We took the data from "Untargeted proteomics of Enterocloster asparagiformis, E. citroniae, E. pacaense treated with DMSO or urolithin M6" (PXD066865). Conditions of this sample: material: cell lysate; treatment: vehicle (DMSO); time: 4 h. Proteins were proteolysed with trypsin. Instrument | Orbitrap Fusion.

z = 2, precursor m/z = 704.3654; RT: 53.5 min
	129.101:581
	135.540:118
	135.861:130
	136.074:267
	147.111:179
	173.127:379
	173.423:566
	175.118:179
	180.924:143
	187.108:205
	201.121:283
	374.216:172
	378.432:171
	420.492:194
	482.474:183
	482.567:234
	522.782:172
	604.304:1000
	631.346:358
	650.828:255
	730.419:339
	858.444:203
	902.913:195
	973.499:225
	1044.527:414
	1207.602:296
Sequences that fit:
#1 TVYADQVKEAAGR (0.99)
Mods: none
Molecular formula: C60H98N18O21
Monoisotopic mass: 1406.7154 Da
Mass error: +0.6 ppm
Share of listed intensity explained: 55%
Cleavages seen: 7 of 12
From protein: Aldehyde oxidase and xanthine dehydrogenase, molybdopterin binding domain protein (CLOSTASPAR_04237, C0D4P2)
Protein positions: 580-592
Neutral mass: 1406.716 Da
Residues the ladder does not order: T1-V2, D5-Q6, K8-E9, A10-G12
Identified fragments:
604.304 → y11++
1044.527 → y10
173.127 → a2
631.346 → y6
730.419 → y7
1207.602 → y11
201.121 → b2
136.074 → imm(Y)
973.499 → y9
175.118 → y1
374.216 → y4
522.782 → y10++